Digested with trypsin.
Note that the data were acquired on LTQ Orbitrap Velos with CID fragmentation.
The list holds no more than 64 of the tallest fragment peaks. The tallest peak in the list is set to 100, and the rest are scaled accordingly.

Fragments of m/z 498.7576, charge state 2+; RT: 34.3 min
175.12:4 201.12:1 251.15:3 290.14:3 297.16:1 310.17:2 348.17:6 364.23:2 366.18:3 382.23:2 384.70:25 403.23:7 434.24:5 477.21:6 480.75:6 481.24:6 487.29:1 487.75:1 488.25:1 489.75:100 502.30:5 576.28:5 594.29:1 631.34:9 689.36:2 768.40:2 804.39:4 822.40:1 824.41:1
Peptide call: EVHEVLDR, probability 0.99
Elemental formula: C42H69N13O15
Theoretical neutral mass: 995.5036 Da
Share of listed intensity explained: 88%
Backbone bonds with an ion: 7 of 7
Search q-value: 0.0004
Observed mass: 995.501 Da
Residues whose order the peaks leave open: none
Matched peaks:
175.12 4 y1
201.12 1 a2
251.15 3 ?
290.14 3 y2
297.16 1 ?
310.17 2 ?
348.17 6 b3-H2O
364.23 2 ?
366.18 3 b3
382.23 2 ?
384.70 25 y6^2
403.23 7 y3
434.24 5 y7^2
477.21 6 b4-H2O
480.75 6 ?
481.24 6 ?
487.29 1 ?
487.75 1 ?
488.25 1 ?
489.75 100 prec-H2O^2
502.30 5 y4
576.28 5 b5-H2O
594.29 1 b5
631.34 9 y5
689.36 2 b6-H2O
768.40 2 y6
804.39 4 b7-H2O
822.40 1 b7
824.41 1 ?